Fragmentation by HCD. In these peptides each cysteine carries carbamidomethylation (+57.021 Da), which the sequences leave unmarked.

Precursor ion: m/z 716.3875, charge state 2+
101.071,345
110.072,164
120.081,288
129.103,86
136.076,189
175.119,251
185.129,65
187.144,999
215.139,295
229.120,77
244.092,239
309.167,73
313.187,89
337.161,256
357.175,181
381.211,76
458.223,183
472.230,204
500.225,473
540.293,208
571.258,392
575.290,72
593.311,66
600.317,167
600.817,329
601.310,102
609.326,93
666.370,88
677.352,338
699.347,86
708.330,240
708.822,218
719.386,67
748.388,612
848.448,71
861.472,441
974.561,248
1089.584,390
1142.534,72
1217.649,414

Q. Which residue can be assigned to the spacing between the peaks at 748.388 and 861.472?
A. Observed difference: 113.084. Matching residue: leucine or isoleucine (L/I). Residue mass: 113.084.

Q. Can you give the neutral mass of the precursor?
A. Neutral mass = 2 × (m/z − 1.00728) = 1430.760 Da.

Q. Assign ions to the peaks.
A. y1 +R = 175.119; y4 +AFF = 540.293; y5 +H = 677.352; y6 +A = 748.388; y7 +L = 861.472; y8 +L = 974.561; y9 +D = 1089.584; y10 +Q = 1217.649; y10^2 = 609.326; b2 +TI = 215.139; b4 +QD = 458.223; y10-H2O^2 = 600.317; y10-NH3^2 = 600.817; a2 = 187.144; int(LA) = 185.129; int(DL) = 229.120; int(QD) = 244.092; int(IQD) = 357.175; imm(Q) = 101.071; imm(H) = 110.072; imm(F) = 120.081

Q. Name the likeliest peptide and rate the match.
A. TIQDLLAHAFFR
Match probability: 99%
Competing matches: none found

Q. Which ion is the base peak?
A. The ion at m/z 187.144 is a2, corresponding to the first 2 residues (TI), charge 1+, minus CO.

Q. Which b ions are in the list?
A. b2 and b4.